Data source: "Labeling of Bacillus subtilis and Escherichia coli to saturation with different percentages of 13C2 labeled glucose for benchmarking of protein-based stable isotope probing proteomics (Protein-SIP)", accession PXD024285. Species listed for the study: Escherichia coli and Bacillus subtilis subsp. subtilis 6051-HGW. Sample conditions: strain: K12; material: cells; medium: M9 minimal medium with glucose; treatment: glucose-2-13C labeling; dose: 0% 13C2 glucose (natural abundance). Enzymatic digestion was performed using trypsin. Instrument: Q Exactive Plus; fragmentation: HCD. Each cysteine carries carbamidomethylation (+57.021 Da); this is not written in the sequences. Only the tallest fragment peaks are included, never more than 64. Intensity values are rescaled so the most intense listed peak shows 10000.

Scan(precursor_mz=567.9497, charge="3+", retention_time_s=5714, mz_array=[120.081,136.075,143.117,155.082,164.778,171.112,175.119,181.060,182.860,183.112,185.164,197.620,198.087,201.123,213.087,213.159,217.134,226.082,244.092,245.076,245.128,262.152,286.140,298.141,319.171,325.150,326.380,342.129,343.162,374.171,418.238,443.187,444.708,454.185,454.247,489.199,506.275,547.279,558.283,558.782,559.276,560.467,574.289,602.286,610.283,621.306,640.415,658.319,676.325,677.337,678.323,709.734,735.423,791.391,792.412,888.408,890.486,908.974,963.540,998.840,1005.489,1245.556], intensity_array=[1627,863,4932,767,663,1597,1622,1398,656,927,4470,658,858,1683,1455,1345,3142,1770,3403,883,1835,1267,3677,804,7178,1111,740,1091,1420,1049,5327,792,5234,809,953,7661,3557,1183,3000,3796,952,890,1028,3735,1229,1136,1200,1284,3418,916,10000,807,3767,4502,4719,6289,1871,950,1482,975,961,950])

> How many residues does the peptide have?
It has 15 residues.

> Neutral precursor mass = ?
1700.827 Da; that is (m/z − 1.00728) times 3.

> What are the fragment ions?
immonium F: 120.081
y1: 175.119
a2: 185.164
b2: 213.159
y2-17: 245.128
y2: 262.152
int EVG: 286.140
y3: 319.171
int PDE: 342.129
int PFE: 374.171
y4: 418.238
y8^2: 444.708
int PFED: 489.199
y5: 547.279
y6-18: 658.319
y6: 676.325
y8: 888.408
y11: 1245.556

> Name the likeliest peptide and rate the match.
LVPFEDLPDEEVGSR
Confidence in the match: firm
Next best: none

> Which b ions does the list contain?
b2.